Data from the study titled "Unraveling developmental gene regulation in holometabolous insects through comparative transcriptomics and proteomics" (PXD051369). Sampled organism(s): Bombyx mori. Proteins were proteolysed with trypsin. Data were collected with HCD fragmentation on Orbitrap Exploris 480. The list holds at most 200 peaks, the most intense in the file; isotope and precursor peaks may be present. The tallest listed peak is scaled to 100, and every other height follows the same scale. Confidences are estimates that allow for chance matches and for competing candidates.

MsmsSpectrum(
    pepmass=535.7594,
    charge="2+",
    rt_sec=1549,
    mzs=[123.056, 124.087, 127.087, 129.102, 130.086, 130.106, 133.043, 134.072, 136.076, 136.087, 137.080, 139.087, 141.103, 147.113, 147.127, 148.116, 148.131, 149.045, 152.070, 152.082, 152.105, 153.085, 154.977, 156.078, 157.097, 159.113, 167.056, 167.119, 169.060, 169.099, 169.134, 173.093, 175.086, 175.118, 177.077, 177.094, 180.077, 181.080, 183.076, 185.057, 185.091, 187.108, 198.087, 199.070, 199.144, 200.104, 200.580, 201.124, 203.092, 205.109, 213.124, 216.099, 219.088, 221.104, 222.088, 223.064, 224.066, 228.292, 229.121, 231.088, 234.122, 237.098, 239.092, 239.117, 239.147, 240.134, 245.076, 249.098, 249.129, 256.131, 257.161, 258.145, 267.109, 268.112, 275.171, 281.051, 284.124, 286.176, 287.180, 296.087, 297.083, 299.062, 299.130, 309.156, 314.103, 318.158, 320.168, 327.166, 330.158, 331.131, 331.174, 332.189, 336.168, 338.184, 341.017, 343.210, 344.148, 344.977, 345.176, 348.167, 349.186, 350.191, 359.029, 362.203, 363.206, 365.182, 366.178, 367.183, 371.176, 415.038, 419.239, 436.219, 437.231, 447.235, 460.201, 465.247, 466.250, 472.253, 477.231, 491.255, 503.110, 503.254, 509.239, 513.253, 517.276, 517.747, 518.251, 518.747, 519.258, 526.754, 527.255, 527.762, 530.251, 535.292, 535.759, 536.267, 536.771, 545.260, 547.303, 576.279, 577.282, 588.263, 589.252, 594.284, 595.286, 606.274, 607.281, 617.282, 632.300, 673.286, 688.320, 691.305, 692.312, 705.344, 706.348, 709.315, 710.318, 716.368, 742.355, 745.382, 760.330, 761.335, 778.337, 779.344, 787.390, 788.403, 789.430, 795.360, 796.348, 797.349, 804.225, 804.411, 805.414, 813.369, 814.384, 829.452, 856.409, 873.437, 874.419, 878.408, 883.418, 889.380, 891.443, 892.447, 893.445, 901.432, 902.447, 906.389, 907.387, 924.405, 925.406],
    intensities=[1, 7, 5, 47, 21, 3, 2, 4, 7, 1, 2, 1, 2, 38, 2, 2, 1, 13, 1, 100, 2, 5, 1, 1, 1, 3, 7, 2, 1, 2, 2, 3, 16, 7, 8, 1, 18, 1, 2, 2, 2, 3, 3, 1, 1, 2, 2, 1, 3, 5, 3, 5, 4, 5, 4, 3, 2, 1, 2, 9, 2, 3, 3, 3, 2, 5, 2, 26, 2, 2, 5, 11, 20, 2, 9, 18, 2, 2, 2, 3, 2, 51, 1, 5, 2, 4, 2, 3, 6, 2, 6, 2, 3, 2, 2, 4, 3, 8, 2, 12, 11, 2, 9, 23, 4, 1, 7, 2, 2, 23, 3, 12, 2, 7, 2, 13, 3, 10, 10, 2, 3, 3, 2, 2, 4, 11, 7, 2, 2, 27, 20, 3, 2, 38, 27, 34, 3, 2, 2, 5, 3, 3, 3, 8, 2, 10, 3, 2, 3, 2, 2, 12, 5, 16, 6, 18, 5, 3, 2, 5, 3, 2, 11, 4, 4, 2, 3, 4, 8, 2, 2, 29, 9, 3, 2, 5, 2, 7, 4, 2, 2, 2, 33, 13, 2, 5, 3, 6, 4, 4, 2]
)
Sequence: [Acetyl]-HSVVEDSQK (85%)
Mods: acetylation on the N-terminus; Formula: C44H71N13O18; Precursor error: +0.2 ppm; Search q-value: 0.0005; Residues the ladder does not order: none
Ions assigned:
129.102,y1-18
130.086,y1-17
130.106,y1-18 iso1
147.113,y1
148.116,y1 iso1
152.082,a1
153.085,a1 iso1
159.113,SV-28 internal
169.099,SV-18 internal
180.077,b1
181.080,b1 iso1
187.108,SV internal
198.087,SQ-18 internal
199.144,VV internal
216.099,SQ internal
239.117,y4^2
245.076,ED internal
249.098,b2-18
257.161,y2-18
258.145,y2-17
267.109,b2
268.112,b2 iso1
275.171,y2
286.176,SVV internal
338.184,a3
344.148,VED internal
345.176,y3-17
348.167,b3-18
362.203,y3
363.206,y3 iso1
366.178,b3
367.183,b3 iso1
447.235,b4-18
460.201,y4-17
465.247,b4
466.250,b4 iso1
477.231,y4
526.754,prec-18^2
527.255,prec-18^2 iso1
535.759,prec^2
576.279,b5-18
577.282,b5-18 iso1
588.263,y5-18
589.252,y5-17
594.284,b5
595.286,b5 iso1
606.274,y5
607.281,y5 iso1
688.320,y6-17
691.305,b6-18
692.312,b6-18 iso1
705.344,y6
706.348,y6 iso1
709.315,b6
710.318,b6 iso1
778.337,b7-18
779.344,b7-18 iso1
787.390,y7-17
796.348,b7
797.349,b7 iso1
804.411,y7
805.414,y7 iso1
873.437,y8-18
874.419,y8-17
891.443,y8
892.447,y8 iso1
893.445,y8 iso2
906.389,b8-18
907.387,b8-18 iso1
924.405,b8
925.406,b8 iso1